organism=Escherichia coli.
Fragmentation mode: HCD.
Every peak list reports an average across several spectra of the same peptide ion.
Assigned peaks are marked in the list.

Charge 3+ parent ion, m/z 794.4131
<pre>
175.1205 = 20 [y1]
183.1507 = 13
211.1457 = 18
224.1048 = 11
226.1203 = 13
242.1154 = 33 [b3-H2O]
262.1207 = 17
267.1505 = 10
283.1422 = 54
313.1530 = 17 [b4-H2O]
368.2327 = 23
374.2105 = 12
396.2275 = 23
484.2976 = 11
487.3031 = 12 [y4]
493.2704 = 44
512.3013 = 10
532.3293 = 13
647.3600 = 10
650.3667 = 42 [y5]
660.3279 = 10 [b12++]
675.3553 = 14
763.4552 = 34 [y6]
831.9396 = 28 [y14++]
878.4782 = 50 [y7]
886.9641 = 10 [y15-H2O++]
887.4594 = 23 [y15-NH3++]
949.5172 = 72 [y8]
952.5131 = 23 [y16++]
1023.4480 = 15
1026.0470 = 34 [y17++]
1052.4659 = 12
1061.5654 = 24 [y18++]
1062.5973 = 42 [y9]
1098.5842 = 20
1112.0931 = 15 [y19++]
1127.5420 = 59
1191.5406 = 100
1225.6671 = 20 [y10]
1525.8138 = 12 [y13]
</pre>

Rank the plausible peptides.
1) ASTAFIQHGDKYLADIYQLAR (confidence 99%)

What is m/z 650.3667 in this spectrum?
m/z 650.3667 represents y5, namely the last 5 residues (YQLAR), charge 1+.

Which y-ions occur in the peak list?
y1, y4, y5, y6, y7, y8, y9, y10, y13, y14, y16, y17, y18 and y19.

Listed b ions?
b12.